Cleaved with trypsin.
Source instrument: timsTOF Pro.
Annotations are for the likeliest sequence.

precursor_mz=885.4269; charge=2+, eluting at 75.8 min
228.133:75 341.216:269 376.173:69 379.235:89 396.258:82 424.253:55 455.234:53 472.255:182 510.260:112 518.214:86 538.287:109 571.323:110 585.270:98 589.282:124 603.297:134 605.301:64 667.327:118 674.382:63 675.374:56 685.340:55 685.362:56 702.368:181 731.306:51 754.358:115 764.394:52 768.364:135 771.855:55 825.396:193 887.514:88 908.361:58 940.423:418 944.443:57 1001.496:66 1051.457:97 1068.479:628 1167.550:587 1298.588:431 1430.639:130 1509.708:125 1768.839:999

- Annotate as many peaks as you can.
  b2: 228.133
b3: 341.216
internal LMM: 376.173
b4-NH3: 455.234
b4: 472.255
y4: 538.287
b5: 603.297
y5: 667.327
b6-NH3: 685.340
b6: 702.368
y6: 754.358
y13 2+: 771.855
y7: 825.396
y8: 940.423
y9-NH3: 1051.457
y9: 1068.479
y10: 1167.550
y11: 1298.588

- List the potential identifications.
  LNLMMVQDASEYDLK - secure

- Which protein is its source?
  Uncharacterized protein LOC113114358 (LOC113114358, A0A6P6QUB2, Carassius auratus), residues 583 to 597; the same sequence is also encoded elsewhere (other genes: 1).

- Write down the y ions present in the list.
  y4, y5, y6, y7, y8, y9, y10, y11 and y13.

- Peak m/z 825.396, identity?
  At m/z 825.396: y7, corresponding to the last 7 residues (ASEYDLK), charge 1+.

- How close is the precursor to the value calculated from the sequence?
  Calculated m/z 885.4261 implies an error of +1.0 ppm.